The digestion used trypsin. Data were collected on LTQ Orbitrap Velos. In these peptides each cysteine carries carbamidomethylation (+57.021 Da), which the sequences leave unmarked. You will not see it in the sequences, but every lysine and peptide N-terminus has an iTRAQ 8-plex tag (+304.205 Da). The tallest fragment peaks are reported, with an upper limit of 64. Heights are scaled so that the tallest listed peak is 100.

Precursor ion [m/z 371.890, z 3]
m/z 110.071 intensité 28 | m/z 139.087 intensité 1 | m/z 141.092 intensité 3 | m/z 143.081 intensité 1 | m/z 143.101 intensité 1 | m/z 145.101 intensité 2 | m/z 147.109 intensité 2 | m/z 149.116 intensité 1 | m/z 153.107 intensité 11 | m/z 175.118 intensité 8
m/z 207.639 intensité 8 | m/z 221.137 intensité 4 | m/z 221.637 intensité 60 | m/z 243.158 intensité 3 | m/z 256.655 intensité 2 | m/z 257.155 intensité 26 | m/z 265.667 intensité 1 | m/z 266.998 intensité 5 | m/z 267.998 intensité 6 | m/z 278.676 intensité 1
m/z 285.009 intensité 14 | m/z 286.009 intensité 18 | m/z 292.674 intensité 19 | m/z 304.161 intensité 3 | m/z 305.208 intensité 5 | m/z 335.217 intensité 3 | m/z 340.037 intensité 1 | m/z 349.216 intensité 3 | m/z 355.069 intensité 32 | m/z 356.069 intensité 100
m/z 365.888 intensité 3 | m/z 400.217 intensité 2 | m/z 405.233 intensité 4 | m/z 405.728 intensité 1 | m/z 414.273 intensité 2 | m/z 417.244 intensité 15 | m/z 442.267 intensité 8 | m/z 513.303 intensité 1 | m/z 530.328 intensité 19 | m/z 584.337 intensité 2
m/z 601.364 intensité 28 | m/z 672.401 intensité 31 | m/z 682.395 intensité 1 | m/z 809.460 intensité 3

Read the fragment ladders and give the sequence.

The precursor m/z of 371.890 at charge 3+ translates to a neutral mass of 1112.648 Da.

The y series goes from the C-terminus, and its starting value is water plus a proton (19.018):
y1 175.118: +156.100 = R
y2 304.161: +129.043 = E
y3 417.244: +113.083 = L/I
y4 530.328: +113.084 = L/I
y5 601.364: +71.036 = A
y6 672.401: +71.037 = A
MH+ exceeds the last y ion by 441.25, corresponding to H with the terminal +304.21

b fragments, read from the N-terminus, starting with one proton (1.007):
b1 442.267: +441.260 = H with the terminal +304.21
b2 513.303: +71.036 = A
b3 584.337: +71.034 = A

HAAILER matches; calculated mass 1112.661 Da. Note that the steps do not separate L from I.

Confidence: fairly confident
Labelled peaks: 221.637: b1²⁺; 672.401: y6; 601.364: y5; 110.071: immonium H; 257.155: b2²⁺; 292.674: b3²⁺; 530.328: y4; 417.244: y3; 442.267: b1; 175.118: y1; 305.208: intact tag; 349.216: b4²⁺; 365.888: prec-H2O³⁺; 304.161: y2; 584.337: b3; 414.273: a1; 400.217: y3-NH3; 513.303: b2; 265.667: y4²⁺; 143.081: int. AA